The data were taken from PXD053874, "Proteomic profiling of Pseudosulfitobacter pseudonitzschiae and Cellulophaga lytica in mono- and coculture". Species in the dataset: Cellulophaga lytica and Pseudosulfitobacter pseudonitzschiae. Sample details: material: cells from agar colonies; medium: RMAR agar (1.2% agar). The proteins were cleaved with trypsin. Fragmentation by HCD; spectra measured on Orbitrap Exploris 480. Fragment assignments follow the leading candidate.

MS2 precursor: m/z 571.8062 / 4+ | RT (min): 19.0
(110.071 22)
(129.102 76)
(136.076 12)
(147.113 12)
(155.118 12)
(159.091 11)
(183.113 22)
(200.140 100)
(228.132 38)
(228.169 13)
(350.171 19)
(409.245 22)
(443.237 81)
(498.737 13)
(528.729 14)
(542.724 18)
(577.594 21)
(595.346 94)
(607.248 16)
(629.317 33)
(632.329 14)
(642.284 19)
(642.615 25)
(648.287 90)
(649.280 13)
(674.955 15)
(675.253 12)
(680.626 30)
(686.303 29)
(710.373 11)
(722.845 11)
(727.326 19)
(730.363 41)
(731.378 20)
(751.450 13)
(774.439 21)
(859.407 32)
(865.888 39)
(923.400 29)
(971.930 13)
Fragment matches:
ion	m/z
y1	147.113
y3	409.245
y5	595.346
b2	228.169
b6	632.329
b14++	710.373
y1-H2O	129.102
immonium Y	136.076
Top hit: VKTSSEVTKVDTSGNGVSVYVK
ID confidence: 0.90
Calculated monoisotopic mass: 2283.1958 Da
Explained intensity: 22%
Bond coverage: 6 of 21
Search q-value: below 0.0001
Source protein: Dihydrolipoyl dehydrogenase (Celly_0193, F0RGK3)
Location: 230-251
Observed mass: 2283.196 Da
Probable co-eluting peptide: NLNPDGNDREYHETWPNGR (4+), giving y4 443.237, y5 629.317, y6 730.363, y7 859.407